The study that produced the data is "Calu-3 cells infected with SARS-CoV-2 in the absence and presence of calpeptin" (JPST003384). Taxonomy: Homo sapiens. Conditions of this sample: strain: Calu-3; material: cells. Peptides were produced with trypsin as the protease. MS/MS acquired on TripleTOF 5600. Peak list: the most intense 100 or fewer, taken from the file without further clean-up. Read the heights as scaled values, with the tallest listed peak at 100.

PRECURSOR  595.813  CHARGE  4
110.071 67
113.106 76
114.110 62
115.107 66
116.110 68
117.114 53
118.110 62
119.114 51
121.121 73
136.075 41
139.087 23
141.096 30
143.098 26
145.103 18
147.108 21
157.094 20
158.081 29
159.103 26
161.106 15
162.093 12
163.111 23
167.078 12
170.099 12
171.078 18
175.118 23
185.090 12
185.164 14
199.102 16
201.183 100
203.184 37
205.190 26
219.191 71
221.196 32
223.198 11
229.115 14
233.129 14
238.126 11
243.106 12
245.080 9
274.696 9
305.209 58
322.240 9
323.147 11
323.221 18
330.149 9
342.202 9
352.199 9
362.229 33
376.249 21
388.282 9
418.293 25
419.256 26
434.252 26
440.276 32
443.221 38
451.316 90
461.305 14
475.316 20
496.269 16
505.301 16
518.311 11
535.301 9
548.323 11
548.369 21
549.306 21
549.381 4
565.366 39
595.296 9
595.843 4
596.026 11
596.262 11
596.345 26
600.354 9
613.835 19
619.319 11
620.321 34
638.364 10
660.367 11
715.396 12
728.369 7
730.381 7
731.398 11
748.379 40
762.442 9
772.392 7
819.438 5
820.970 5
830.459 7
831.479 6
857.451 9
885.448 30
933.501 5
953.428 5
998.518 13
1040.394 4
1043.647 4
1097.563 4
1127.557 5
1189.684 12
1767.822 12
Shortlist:
* (+304.21)-AEDQHLVEMEDTLNK(+304.21): 0.99
Molecular formula: C87[13C]14H166N26[15N]2O35S
Matched intensity: 41%
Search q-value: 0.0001
From protein: CAP-Gly domain-containing linker protein 1 (CLIP1, P30622)
Location: 720-734
Measured neutral mass: 2379.223 Da
Residues whose order the peaks leave open: E8-L13
Marked peaks:
451.316  y1
565.366  y2
376.249  b1
505.301  b2
620.321  b3
748.379  b4
885.448  b5
443.221  b5²⁺
998.518  b6
549.306  b7²⁺
730.381  b4-H2O
342.202  internal-LVE
110.071  immonium H
113.106  tag reporter
114.110  tag reporter
115.107  tag reporter
116.110  tag reporter
117.114  tag reporter
118.110  tag reporter
119.114  tag reporter
121.121  tag reporter